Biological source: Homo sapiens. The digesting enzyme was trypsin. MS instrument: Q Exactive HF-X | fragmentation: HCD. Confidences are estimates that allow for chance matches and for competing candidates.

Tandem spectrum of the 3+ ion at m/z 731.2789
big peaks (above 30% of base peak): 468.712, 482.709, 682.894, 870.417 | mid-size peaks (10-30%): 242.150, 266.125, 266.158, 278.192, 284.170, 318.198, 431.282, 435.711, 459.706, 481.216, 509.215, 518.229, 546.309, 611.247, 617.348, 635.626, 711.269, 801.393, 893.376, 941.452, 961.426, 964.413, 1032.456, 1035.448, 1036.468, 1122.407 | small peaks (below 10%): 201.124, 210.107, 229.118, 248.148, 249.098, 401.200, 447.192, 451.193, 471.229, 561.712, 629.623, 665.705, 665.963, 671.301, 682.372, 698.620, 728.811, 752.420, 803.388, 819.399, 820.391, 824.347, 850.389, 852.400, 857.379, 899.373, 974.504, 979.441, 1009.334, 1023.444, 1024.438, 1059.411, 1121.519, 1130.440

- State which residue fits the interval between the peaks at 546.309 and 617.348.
  The residue matching the gap of 71.039 is alanine (A), residue mass 71.037.

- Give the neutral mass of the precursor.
  Evaluating 3 × (m/z − 1.00728) gives 2190.815 Da.

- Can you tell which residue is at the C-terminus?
  Arginine (R)

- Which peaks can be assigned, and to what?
  y(2) +HR[+6.0201] 318.198, y(3) +L 431.282, y(4) +D 546.309, y(5) +A 617.348, y(7) +S[+79.9663]D 899.373, y(8) +C[+57.0215] 1059.411, y(9) +A 1130.440, b(2) +HQ 266.125, b(4) +QD 509.215, b(6) +SD 711.269, b(7) +L 824.347, y(7)-H3PO4 801.393, y(7)-H3PO4²⁺ 401.200, y(8)-H3PO4 961.426, y(8)-H3PO4²⁺ 481.216, y(9)-H3PO4 1032.456, b(2)-NH3 249.098, b(8)-H3PO4 893.376, b(8)-H3PO4²⁺ 447.192, b(9)-H3PO4 964.413, b(9)-H3PO4²⁺ 482.709, b(10)-H3PO4 1035.448, b(10)-H3PO4²⁺ 518.229, p-H3PO4³⁺ 698.620, internal DL-CO 201.124, internal DL 229.118

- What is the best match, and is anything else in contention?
  HQQDSDLS[+79.9663]AAC[+57.0215]S[+79.9663]DADLHR[+6.0201]
How sure: near certain

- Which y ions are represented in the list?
  y2, y3, y4, y5, y7, y8 and y9.

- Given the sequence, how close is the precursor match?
  m/z (calc) = 731.2784; error = +0.7 ppm.

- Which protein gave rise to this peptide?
  Ubiquitin carboxyl-terminal hydrolase 42 (USP42, Q9H9J4), residues 1215 to 1232.

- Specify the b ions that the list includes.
  b2, b4, b6 and b7.